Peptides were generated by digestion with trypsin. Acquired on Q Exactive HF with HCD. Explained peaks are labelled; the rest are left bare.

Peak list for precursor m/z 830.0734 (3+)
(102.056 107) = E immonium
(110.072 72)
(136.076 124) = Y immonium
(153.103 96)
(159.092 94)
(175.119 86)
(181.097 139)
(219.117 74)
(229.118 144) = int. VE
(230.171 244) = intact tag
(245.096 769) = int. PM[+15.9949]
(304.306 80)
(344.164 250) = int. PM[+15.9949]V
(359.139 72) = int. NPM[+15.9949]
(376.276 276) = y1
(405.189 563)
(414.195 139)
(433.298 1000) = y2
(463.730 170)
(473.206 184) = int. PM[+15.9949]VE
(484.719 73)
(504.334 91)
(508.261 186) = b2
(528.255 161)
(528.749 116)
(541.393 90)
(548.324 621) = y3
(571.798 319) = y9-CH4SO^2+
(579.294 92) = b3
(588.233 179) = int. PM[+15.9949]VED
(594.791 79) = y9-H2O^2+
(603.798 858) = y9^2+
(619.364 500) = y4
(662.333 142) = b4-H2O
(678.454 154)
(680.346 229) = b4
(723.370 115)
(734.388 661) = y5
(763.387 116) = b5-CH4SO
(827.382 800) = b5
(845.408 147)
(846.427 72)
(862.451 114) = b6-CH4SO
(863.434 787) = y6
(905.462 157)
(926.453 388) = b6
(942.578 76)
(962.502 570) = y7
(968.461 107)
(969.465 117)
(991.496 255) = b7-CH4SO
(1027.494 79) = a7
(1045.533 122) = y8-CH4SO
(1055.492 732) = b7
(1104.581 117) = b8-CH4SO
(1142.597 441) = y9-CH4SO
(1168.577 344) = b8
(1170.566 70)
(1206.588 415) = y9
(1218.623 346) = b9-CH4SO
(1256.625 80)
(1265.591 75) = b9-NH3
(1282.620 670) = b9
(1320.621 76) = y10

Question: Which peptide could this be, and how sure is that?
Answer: [+229.1629]-YDATM[+15.9949]VEINPM[+15.9949]VEDADGK[+229.1629]
Confidence: 99%